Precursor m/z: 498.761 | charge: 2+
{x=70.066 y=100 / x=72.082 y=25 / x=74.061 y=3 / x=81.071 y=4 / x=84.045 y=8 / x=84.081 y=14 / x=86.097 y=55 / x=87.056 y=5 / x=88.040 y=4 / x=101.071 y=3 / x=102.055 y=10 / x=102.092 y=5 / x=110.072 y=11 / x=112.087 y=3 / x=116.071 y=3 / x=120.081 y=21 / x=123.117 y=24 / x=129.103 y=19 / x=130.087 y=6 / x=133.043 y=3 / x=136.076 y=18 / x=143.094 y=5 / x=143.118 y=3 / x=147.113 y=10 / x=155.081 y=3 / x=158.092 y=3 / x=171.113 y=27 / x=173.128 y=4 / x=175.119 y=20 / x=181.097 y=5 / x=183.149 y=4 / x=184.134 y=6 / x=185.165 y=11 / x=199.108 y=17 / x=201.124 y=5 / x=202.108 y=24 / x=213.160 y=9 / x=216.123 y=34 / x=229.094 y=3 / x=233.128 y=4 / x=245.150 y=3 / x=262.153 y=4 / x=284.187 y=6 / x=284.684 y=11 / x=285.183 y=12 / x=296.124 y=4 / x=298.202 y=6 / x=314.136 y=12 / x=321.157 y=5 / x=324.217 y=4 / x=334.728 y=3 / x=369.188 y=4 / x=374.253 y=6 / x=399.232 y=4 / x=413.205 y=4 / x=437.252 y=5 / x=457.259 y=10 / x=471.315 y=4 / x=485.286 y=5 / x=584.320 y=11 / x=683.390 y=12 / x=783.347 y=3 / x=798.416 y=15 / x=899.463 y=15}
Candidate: PTDVFVYR
Confidence: confident, 99%
Runners-up: none in contention
Formula: C47H69N11O13 | Monoisotopic mass: 995.5076 Da | Explained intensity: 46% | Bond coverage: 6 of 7 | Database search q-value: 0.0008 | Source protein: WD66_PHYPO66 kDa stress protein (p66) (Esi_0015_0106, D8LFK5) | Taxon: Ectocarpus siliculosus | Observed mass: 995.507 Da | Specificity: one end was not made by the enzyme
Annotated peaks: y1 = 175.119; y3 = 437.252; y4 = 584.320; y5 = 683.390; y6 = 798.416; y7 = 899.463; b2 = 199.108; b3 = 314.136; b4 = 413.205; y1-NH3 = 158.092; y2-NH3 = 321.157; b2-H2O = 181.097; b3-H2O = 296.124; a2 = 171.113; immonium P = 70.066; immonium V = 72.082; immonium T = 74.061; immonium D = 88.040; immonium R-NH3 = 112.087; immonium F = 120.081; immonium Y = 136.076

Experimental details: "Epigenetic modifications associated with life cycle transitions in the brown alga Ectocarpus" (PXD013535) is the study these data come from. Species sampled: Ectocarpus siliculosus. Sample conditions: strain: Ec32; material: histones from isolated nuclei; extract: acid-extracted histones, SDS-PAGE gel band, protease digest. Proteolysis was carried out with trypsin. Instrument = Q Exactive HF-X; fragmentation = HCD.